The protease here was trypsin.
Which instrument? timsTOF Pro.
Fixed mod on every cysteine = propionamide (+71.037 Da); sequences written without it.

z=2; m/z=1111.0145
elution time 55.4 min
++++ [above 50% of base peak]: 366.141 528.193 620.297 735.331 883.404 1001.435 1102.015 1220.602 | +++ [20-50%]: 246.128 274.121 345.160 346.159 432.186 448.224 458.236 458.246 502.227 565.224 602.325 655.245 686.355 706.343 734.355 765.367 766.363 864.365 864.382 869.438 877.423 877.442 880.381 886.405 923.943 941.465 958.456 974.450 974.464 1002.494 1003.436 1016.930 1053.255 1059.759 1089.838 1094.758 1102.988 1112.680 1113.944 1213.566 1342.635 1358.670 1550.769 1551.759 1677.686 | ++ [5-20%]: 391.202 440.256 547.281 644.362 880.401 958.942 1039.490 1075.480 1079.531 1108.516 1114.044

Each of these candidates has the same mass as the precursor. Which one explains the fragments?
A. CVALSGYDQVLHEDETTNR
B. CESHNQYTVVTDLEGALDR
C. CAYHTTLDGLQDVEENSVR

CVALSGYDQVLHEDETTNR, labeled A.

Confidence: 99%
Peak identities: 620.30 -> y5, 1001.44 -> y8, 1102.02 -> p-H2O 2+, 1220.60 -> b11, 735.33 -> y6, 864.37 -> y7, 1213.57 -> y10, 458.25 -> b4, 880.38 -> b8, 274.12 -> b2, 345.16 -> b3, 246.13 -> a2, 974.45 -> y17 2+, 765.37 -> b7